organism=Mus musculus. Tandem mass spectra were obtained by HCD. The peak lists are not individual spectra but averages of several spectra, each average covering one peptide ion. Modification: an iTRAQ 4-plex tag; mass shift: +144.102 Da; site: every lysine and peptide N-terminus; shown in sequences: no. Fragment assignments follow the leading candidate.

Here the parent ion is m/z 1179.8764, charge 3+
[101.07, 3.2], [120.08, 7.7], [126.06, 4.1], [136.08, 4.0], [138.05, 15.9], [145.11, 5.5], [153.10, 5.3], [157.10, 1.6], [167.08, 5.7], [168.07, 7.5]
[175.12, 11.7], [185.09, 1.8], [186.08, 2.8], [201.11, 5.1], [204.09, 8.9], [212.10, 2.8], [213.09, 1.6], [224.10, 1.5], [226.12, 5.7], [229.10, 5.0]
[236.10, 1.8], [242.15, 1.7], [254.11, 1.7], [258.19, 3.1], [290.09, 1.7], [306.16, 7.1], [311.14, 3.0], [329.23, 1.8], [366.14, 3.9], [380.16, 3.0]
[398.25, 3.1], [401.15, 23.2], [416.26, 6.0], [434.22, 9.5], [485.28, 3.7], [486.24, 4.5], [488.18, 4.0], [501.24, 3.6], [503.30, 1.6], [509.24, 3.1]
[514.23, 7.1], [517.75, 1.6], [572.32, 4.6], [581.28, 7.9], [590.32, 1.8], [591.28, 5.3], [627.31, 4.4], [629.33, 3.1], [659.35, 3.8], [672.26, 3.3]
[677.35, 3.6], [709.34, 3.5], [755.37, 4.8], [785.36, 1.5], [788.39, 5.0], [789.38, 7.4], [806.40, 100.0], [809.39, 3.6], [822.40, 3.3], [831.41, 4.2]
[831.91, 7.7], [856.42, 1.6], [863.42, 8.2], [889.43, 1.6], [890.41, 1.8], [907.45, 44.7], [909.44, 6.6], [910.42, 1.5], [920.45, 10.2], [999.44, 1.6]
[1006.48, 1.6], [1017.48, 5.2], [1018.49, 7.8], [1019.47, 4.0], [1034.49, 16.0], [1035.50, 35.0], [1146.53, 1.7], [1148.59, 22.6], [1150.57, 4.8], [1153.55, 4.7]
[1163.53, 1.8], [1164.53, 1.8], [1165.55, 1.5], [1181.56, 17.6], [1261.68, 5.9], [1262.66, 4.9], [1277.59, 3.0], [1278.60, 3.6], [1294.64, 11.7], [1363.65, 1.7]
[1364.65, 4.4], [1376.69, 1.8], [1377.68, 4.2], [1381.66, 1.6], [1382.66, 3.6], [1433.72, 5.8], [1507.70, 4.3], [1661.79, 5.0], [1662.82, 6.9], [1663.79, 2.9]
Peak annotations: [(175.12, "y1+ +R"), (306.16, "y2+ +M"), (434.22, "y3+ +Q"), (581.28, "y4+ +F"), (709.34, "y5+ +Q"), (907.45, "y7+ +TP"), (1035.50, "y8+ +Q"), (1148.59, "y9+ +L"), (1261.68, "y10+ +I"), (1376.69, "y11+ +D"), (1433.72, "y12+ +G"), (1661.79, "y14+ +PM"), (831.41, "y14++"), (258.19, "b1+ +I"), (329.23, "b2+ +A"), (416.26, "b3+ +S"), (503.30, "b4+ +S"), (590.32, "b5+ +S"), (677.35, "b6+ +S"), (806.40, "b7+ +E"), (920.45, "b8+ +N"), (1034.49, "b9+ +N"), (1181.56, "b10+ +F"), (1294.64, "b11+ +L"), (1381.66, "b12+ +S"), (789.38, "y6-NH3+"), (889.43, "y7-H2O+"), (890.41, "y7-NH3+"), (1018.49, "y8-NH3+"), (822.40, "y14-H2O++"), (909.44, "y16-H3PO4++"), (398.25, "b3-H2O+"), (485.28, "b4-H2O+"), (572.32, "b5-H2O+"), (659.35, "b6-H2O+"), (788.39, "b7-H2O+"), (1017.48, "b9-NH3+"), (1163.53, "b10-H2O+"), (1164.53, "b10-NH3+"), (1277.59, "b11-NH3+"), (1363.65, "b12-H2O+"), (1364.65, "b12-NH3+"), (1507.70, "b14-H2O+"), (1153.55, "a10+"), (157.10, "SP-CO internal"), (167.08, "SP-H2O internal"), (185.09, "SP internal"), (201.11, "PM-CO internal"), (226.12, "PQ internal"), (229.10, "PM internal"), (242.15, "LQ internal"), (401.15, "PMGD internal"), (501.24, "PQFQ internal"), (514.23, "PMGDI internal"), (627.31, "PMGDIL internal"), (101.07, "imm Q"), (120.08, "imm F"), (145.11, "cleaved tag"), (831.91, "y14++ 13C"), (1165.55, "b10-NH3+ 13C"), (1278.60, "b11-NH3+ 13C"), (1662.82, "y14+ 13C")]
ID: IASSSSENNFLSGSPSS(+79.97)PMGDILQTPQFQMR
Confidence in the match: 45%
Runners-up: IASSSSENNFLSGS(+79.97)PSSPMGDILQTPQFQMR 40%; IASSSSENNFLSGSPS(+79.97)SPMGDILQTPQFQMR 5%
Source protein: Nuclear mitotic apparatus protein 1 (Numa1, E9Q7G0); Species: Mus musculus